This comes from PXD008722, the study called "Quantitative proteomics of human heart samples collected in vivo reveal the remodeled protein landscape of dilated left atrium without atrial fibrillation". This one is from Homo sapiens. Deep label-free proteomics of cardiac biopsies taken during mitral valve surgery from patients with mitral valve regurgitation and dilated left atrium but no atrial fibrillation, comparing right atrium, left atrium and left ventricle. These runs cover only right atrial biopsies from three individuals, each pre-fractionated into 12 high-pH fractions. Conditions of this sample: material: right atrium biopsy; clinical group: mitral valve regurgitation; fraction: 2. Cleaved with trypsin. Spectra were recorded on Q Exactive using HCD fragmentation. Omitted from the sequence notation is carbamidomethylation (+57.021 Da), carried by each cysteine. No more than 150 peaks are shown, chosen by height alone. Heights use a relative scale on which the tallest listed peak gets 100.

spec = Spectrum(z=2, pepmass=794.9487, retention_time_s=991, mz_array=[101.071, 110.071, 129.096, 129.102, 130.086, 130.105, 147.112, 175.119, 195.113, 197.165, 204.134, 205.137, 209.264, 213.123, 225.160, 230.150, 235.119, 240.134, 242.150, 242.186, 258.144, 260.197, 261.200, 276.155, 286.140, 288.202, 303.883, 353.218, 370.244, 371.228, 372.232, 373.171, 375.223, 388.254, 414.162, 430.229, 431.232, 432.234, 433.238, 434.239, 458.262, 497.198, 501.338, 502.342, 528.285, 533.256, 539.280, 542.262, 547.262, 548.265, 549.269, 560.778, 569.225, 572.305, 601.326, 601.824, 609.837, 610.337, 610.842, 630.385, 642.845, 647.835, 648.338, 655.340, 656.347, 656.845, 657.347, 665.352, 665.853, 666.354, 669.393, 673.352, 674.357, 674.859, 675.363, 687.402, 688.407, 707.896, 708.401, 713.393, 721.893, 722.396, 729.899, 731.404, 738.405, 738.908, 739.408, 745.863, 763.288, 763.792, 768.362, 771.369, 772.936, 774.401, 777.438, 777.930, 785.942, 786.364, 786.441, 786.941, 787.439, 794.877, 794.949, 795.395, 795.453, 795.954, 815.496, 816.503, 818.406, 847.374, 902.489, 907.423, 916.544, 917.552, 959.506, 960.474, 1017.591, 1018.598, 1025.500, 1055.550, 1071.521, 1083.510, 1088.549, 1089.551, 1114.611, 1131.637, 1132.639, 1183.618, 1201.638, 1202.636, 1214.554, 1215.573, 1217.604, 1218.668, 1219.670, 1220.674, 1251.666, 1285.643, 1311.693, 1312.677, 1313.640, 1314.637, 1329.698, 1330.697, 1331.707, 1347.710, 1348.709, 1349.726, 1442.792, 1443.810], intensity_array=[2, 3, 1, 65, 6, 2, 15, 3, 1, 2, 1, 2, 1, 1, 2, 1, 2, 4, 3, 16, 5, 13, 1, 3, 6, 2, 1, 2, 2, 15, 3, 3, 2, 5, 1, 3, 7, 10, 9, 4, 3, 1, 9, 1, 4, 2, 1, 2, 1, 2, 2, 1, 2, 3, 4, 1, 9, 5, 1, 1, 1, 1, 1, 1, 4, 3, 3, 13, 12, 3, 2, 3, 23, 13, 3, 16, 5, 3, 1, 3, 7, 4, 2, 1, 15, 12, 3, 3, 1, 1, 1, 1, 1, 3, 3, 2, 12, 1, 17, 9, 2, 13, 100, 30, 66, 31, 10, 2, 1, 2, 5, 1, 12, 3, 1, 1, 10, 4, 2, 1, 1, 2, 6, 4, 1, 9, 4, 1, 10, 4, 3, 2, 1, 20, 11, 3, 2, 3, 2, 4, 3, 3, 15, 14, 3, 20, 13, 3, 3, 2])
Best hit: LKESNTTKGELQLK [0.99]
Mods: none
Molecular formula: C68H121N19O24
Bonds covered: 13 of 13
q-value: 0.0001
Species: Homo sapiens
Order taken from the database: none
Annotated peaks:
| m/z | ion |
|---|---|
| 101.071 | immonium Q |
| 129.102 | y1-H2O |
| 130.086 | y1-NH3 |
| 130.105 | y1-H2O M+1 |
| 147.112 | y1 |
| 225.160 | b2-NH3 |
| 230.150 | internal-TK |
| 240.134 | internal-KE-H2O |
| 242.150 | internal-LQ |
| 242.186 | b2 |
| 258.144 | internal-KE |
| 260.197 | y2 |
| 261.200 | y2 M+1 |
| 353.218 | b3-H2O |
| 370.244 | y3-H2O |
| 371.228 | b3 |
| 372.232 | b3 M+1 |
| 388.254 | y3 |
| 458.262 | b4 |
| 501.338 | y4 |
| 502.342 | y4 M+1 |
| 572.305 | b5 |
| 601.326 | b11++ |
| 601.824 | b11++ M+1 |
| 609.837 | y11++ |
| 610.337 | y11++ M+1 |
| 610.842 | y11++ M+2 |
| 630.385 | y5 |
| 655.340 | b6-H2O |
| 656.347 | b12-H2O++ |
| 656.845 | b12-H2O++ M+1 |
| 657.347 | b12-H2O++ M+2 |
| 665.352 | b12++ |
| 665.853 | b12++ M+1 |
| 666.354 | b12++ M+2 |
| 669.393 | y6-H2O |
| 673.352 | b6 |
| 674.357 | y12++ |
| 674.859 | y12++ M+1 |
| 675.363 | y12++ M+2 |
| 687.402 | y6 |
| 688.407 | y6 M+1 |
| 721.893 | b13++ |
| 722.396 | b13++ M+1 |
| 729.899 | y13-NH3++ |
| 738.405 | y13++ |
| 738.908 | y13++ M+1 |
| 739.408 | y13++ M+2 |
| 774.401 | b7 |
| 785.942 | prec-H2O++ |
| 786.441 | prec-NH3++ |
| 786.941 | prec-NH3++ M+1 |
| 787.439 | prec-NH3++ M+2 |
| 794.949 | prec++ |
| 795.453 | prec++ M+1 |
| 795.954 | prec++ M+2 |
| 815.496 | y7 |
| 816.503 | y7 M+1 |
| 902.489 | b8 |
| 916.544 | y8 |
| 917.552 | y8 M+1 |
| 959.506 | b9 |
| 1017.591 | y9 |
| 1018.598 | y9 M+1 |
| 1071.521 | b10-NH3 |
| 1088.549 | b10 |
| 1089.551 | b10 M+1 |
| 1114.611 | y10-NH3 |
| 1131.637 | y10 |
| 1132.639 | y10 M+1 |
| 1183.618 | b11-H2O |
| 1201.638 | b11 |
| 1202.636 | b11 M+1 |
| 1218.668 | y11 |
| 1219.670 | y11 M+1 |
| 1220.674 | y11 M+2 |
| 1311.693 | b12-H2O |
| 1312.677 | b12-NH3 |
| 1329.698 | b12 |
| 1330.697 | b12 M+1 |
| 1331.707 | b12 M+2 |
| 1347.710 | y12 |
| 1348.709 | y12 M+1 |
| 1442.792 | b13 |